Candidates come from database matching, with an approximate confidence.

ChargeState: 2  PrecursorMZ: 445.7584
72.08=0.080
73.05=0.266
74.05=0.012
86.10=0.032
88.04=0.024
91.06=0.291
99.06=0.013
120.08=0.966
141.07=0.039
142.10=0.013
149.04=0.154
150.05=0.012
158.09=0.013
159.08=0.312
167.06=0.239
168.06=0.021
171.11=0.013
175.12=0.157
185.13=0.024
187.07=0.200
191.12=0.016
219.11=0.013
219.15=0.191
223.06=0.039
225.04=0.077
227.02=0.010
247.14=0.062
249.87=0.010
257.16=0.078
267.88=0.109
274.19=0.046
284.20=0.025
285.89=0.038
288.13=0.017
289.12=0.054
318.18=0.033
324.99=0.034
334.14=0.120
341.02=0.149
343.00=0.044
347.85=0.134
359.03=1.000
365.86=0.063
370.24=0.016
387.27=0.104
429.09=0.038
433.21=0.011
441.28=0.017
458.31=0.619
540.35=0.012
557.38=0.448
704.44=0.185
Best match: DAFVAIVR
Estimated confidence: 0.99
Calculated mass: 889.5022 Da
Precursor mass error: +0.1 ppm
Intensity explained: 57%
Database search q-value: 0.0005
Measured neutral mass: 889.502 Da
Order not fixed by the main ion series: D1-A2
Ion assignments:
120.08 F immonium
458.31 y(4)
557.38 y(5)
159.08 a(2)
187.07 b(2)
219.15 FV-CO internal
704.44 y(6)
175.12 y(1)
334.14 b(3)
387.27 y(3)
72.08 V immonium
257.16 y(2)-NH3
247.14 FV internal
274.19 y(2)
318.18 AFV internal
86.10 L/I immonium
284.20 VAI internal
185.13 AI internal
88.04 a(1)
441.28 y(4)-NH3
370.24 y(3)-NH3
191.12 AF-CO internal
171.11 VA internal
219.11 AF internal
158.09 y(1)-NH3
540.35 y(5)-NH3
433.21 b(4)

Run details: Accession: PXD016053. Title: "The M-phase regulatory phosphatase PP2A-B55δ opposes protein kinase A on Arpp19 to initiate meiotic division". Sample from Xenopus laevis. Proteins were subjected to digestion with trypsin. Recorded on Q Exactive Plus.